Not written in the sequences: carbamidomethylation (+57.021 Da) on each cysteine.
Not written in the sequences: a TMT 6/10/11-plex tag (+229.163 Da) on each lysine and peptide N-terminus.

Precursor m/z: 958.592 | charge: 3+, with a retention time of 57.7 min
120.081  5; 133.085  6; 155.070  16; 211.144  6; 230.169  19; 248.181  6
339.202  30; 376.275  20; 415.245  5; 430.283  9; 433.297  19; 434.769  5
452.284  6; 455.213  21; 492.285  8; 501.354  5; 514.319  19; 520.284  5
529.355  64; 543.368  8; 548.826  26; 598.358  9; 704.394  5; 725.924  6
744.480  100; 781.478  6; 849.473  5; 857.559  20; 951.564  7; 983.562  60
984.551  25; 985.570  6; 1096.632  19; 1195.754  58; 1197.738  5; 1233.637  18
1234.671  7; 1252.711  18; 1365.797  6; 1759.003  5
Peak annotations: {"PL internal": 211.14, "cleaved tag": 230.17, "PLQ internal": 339.20, "y1": 376.28, "b2": 430.28, "y2": 433.30, "LPLQ internal": 452.28, "PLED internal": 455.21, "a3": 501.35, "b3": 529.36, "y5": 744.48, "y6": 857.56, "b7": 983.56, "b8": 1096.63, "y9": 1195.75, "b10": 1252.71, "b11": 1365.80}
Best candidate: SLVPLEDLVGIISLPLQIPTLGK
Confidence: 90%
Next best: n/a
PTMs: only the fixed ones
Formula: C129[13C]8H235N27[15N]2O36
Calculated monoisotopic mass: 2872.7659 Da
Bonds covered: 11 of 22
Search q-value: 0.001
Source protein: Ryanodine receptor 1 (RYR1, P21817)
Residues: 2459-2481
Taxon: Homo sapiens
Residues the ladder does not order: S1-L2, P4-D7, V9-G10, I12-L14, P15-Q17, P19-L21

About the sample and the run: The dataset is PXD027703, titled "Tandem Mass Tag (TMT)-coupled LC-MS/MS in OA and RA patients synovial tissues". The sample under study is from Homo sapiens. Quantitative proteomics comparing synovial tissue from rheumatoid arthritis and osteoarthritis patients undergoing joint replacement. Patient samples were pooled into three groups per disease, TMT-labelled, combined into one multiplex and fractionated by high pH reversed phase; each run is one fraction of the mixed sample. The sample: run type: fraction series; material: synovial tissue; mixed groups: rheumatoid arthritis pools and osteoarthritis pools; extract: high pH reversed-phase peptide fraction. Protein digestion was performed with trypsin. Fragment spectra were generated by HCD and measured on Q Exactive.